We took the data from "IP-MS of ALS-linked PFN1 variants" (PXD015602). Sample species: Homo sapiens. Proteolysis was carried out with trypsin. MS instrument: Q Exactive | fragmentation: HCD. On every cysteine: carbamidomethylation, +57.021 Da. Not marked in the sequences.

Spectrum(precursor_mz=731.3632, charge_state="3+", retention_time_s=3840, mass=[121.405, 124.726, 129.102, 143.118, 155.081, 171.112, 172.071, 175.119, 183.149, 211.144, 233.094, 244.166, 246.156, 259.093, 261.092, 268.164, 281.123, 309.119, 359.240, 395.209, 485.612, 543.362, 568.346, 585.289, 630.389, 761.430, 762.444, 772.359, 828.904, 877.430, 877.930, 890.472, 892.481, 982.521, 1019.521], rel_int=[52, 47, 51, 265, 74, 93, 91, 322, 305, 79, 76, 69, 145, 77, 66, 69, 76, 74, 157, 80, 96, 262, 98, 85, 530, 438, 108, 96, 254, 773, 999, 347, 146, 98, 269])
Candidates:
1. GNGPLPLGGSGLMEEMSALLAR, carrying a sodium ion in place of a proton (+21.982 Da) at an undetermined site 90%
Protein: Protein enabled homolog (ENAH, Q8N8S7)
Explained peaks: 175.119 -> y1 | 246.156 -> y2 | 359.240 -> y3 | 543.362 -> y5 | 630.389 -> y6 | 761.430 -> y7 | 890.472 -> y8 | 772.359 -> y15(2+) | 828.904 -> y16(2+) | 877.430 -> y17(2+) | 172.071 -> b2 | 309.119 -> b4-NH3 | 143.118 -> int. LG-CO | 155.081 -> int. GP | 171.112 -> int. LG | 183.149 -> int. PL-CO | 211.144 -> int. PL | 233.094 -> int. EM-CO | 261.092 -> int. EM | 268.164 -> int. GPL | 877.930 -> y17(2+) isotope